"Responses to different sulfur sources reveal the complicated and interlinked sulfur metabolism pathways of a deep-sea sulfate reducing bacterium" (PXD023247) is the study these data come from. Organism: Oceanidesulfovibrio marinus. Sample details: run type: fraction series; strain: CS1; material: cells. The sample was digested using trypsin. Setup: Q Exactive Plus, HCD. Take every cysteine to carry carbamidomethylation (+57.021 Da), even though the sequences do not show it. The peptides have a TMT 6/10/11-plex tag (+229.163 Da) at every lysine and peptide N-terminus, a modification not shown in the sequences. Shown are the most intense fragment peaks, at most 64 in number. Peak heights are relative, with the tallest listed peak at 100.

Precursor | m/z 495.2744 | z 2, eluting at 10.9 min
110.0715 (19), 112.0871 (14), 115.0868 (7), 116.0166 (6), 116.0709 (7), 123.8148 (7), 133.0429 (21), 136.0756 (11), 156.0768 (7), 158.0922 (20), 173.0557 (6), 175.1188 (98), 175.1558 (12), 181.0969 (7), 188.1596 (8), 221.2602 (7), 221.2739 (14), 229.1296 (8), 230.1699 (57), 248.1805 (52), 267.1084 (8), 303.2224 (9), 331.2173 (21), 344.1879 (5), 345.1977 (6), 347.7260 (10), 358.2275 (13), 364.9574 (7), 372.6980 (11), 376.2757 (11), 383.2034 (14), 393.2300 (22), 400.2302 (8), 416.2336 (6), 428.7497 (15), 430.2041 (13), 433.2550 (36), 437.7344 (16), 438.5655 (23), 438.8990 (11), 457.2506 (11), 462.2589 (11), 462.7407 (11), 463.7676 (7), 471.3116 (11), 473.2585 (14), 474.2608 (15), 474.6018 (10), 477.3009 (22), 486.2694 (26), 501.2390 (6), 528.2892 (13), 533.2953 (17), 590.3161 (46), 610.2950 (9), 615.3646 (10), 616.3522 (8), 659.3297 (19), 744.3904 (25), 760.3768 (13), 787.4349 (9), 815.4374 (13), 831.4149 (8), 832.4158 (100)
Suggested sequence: TMAGPGAR, firm, 99%
Modifications: only the fixed ones
Calculated mass: 988.5327 Da
Bonds covered: 6 of 7
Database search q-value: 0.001
Neutral mass: 988.534 Da
Cleavage: one end was not made by the enzyme
Order not fixed by the main ion series: P5-G6
Fragment matches: 175.1188 = y1, 230.1699 = cleaved tag, 590.3161 = b4, 486.2694 = precursor-H2O^2, 744.3904 = b6, 331.2173 = b1, 158.0922 = y1-NH3, 659.3297 = y7, 533.2953 = b3, 383.2034 = y4-NH3, 112.0871 = R-NH3 immonium, 528.2892 = y6, 462.2589 = b2, 457.2506 = y5, 303.2224 = a1, 229.1296 = y5^2, 400.2302 = y4